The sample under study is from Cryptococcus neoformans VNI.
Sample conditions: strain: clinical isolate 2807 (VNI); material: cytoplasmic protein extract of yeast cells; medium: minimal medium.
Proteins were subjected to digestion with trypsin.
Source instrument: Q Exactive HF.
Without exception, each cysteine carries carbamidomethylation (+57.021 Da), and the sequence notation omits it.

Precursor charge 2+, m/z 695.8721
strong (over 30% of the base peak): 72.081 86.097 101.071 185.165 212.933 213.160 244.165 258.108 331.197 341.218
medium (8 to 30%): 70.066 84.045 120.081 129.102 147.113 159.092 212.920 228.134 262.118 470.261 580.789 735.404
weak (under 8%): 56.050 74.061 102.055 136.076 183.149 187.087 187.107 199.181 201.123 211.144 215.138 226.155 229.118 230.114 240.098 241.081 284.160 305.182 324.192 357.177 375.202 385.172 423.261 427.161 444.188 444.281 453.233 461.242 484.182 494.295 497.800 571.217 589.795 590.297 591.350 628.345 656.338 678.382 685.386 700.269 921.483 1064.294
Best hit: LVQEWGSFLSPK, very high, 99%
Molecular formula: C66H99N15O18 | Calculated monoisotopic mass: 1389.7293 Da | Precursor error: +0.3 ppm | Intensity explained: 83% | Bond coverage: 10 of 11 | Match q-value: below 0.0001 | Precursor neutral mass: 1389.730 Da | Order taken from the database: L1-V2
Interpreted peaks:
a2	185.165
L/I immonium	86.097
b2	213.160
y3	331.197
Q immonium	101.071
V immonium	72.081
b3	341.218
int QE	258.108
y2	244.165
y7	735.404
y10-H2O++	580.789
F immonium	120.081
b4	470.261
E-H2O immonium	84.045
W immonium	159.092
int VQ	228.134
P immonium	70.066
y1-H2O	129.102
y1	147.113
y5	591.350
int VQE	357.177
y10++ isotope	590.297
y10++	589.795
y6	678.382
int QE-CO	230.114
y8	921.483
y4	444.281
int QE-H2O	240.098
int LS	201.123
y8++	461.242
b5	656.338
a5	628.345
y2-H2O	226.155
int QEW	444.188
b4-NH3	453.233
b3-NH3	324.192
E immonium	102.055